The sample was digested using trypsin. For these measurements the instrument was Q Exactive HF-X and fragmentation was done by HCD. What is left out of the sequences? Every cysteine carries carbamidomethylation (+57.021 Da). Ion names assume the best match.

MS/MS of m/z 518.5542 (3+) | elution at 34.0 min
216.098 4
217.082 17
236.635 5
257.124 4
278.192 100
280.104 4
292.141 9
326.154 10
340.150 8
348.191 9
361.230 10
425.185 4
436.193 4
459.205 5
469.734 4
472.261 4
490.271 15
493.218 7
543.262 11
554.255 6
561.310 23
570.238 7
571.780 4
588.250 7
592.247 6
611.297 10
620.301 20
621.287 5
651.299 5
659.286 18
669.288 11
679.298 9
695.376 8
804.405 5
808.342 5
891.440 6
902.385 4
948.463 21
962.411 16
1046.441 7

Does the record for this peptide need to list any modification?
Yes, modified as follows: phosphorylation on T12 and a heavy SILAC label on R14.

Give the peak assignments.
278.192 is y2, 459.205 is y3, 588.250 is y4, 659.286 is y5, 902.385 is y7, 1046.441 is y9, 592.247 is y10++, 669.288 is y12++, 217.082 is b2, 361.230 is y3-H3PO4, 490.271 is y4-H3PO4, 570.238 is y4-H2O, 561.310 is y5-H3PO4, 804.405 is y7-H3PO4, 891.440 is y8-H3PO4, 948.463 is y9-H3PO4, 543.262 is y10-H3PO4++, 571.780 is y11-H3PO4++, 620.301 is y12-H3PO4++, 292.141 is PGH internal, 436.193 is PGHGS internal, 493.218 is PGHGSG internal

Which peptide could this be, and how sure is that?
DTPGHGSGWAET[Phospho]PR[Label:13C(6)], 0.99

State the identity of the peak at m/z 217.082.
That peak, m/z 217.082, is b2: the first 2 residues (DT), charge 1+.

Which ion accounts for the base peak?
The identity of the m/z 278.192 peak is y2: the last 2 residues (PR), charge 1+.

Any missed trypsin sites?
No, none.